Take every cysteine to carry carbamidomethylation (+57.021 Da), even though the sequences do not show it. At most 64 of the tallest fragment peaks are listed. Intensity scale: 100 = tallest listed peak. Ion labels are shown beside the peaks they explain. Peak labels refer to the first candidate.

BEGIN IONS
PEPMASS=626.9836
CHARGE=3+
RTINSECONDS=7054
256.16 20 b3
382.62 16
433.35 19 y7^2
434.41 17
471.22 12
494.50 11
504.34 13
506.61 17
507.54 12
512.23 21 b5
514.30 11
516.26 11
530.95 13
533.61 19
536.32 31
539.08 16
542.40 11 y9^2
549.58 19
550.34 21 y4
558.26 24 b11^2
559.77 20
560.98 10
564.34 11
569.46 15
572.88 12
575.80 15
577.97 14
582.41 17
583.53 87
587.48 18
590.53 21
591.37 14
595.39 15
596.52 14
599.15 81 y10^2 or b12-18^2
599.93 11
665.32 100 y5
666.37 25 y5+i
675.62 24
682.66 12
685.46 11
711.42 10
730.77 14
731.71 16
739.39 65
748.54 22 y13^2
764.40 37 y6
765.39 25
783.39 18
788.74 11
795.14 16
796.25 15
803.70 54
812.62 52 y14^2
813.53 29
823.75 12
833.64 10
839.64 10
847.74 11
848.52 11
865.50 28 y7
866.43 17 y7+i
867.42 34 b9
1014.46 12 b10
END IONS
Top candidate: [+42.0106]-AAAQQVANAFTVDFVER
Est. probability: 99%
Calculated monoisotopic mass: 1877.9272 Da
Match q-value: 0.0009
Residues the ladder does not order: A1-A3, V6-N8, F14-R17

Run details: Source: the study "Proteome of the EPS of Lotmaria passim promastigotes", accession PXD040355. The study characterises the protein composition of extracellular polymeric substances (EPS) with extracellular vesicles secreted by promastigotes of the honeybee trypanosomatid parasite Lotmaria passim. EPS from late-log cultures was collected by ultracentrifugation and profiled by LC-MS/MS, and the protein list was compared with published vesicle proteomes of other trypanosomatids. Conditions of this sample: organism: Lotmaria passim; material: extracellular polymeric substances with extracellular vesicles from promastigotes; time: late-log phase; extract: 100,000 x g ultracentrifugation pellet, in-gel trypsin digest. Digestion of the proteins employed trypsin. Setup: LTQ Orbitrap Velos, CID. Fragment tolerance: 0.5 m/z.